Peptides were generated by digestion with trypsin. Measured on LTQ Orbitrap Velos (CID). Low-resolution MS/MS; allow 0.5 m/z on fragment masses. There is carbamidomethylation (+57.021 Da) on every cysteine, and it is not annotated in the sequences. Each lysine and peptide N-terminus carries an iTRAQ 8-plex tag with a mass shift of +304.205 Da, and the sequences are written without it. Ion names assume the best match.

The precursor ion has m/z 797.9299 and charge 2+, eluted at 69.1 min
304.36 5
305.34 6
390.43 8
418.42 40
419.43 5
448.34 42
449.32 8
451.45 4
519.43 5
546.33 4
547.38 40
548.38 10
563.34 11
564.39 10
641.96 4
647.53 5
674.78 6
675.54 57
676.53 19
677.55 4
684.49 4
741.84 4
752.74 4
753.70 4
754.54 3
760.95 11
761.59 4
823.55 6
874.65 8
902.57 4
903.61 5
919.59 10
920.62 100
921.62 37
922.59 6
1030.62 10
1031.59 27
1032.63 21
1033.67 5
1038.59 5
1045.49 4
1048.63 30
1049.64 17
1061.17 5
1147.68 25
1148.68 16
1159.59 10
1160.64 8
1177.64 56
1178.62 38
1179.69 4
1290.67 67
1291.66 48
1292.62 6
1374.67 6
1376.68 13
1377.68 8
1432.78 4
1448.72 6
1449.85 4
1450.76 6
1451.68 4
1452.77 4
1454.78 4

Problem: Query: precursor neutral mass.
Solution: With 1.00728 as the proton mass, (m/z − 1.00728) × 2 = 1593.845 Da.

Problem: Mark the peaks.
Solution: 920.62 is y(7), 1290.67 is b(8)-NH3, 675.54 is b(3), 1177.64 is y(9), 1291.66 is b(8)-NH3 M+1, 448.34 is y(3), 418.42 is b(1), 547.38 is b(2), 1178.62 is y(9) M+1, 921.62 is y(7) M+1, 1048.63 is y(8), 1031.59 is y(8)-NH3, 1147.68 is b(7), 1049.64 is y(8) M+1, 1148.68 is b(7) M+1, 563.34 is y(4), 919.59 is b(5), 548.38 is b(2) M+1, 1030.62 is y(8)-H2O, 1159.59 is y(9)-H2O, 390.43 is a(1), 449.32 is y(3) M+1, 823.55 is y(6), 519.43 is a(2), 419.43 is b(1) M+1, 647.53 is a(3), 903.61 is y(7)-NH3, 546.33 is y(4)-NH3

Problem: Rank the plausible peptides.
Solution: LEQPFIDCIR (99%)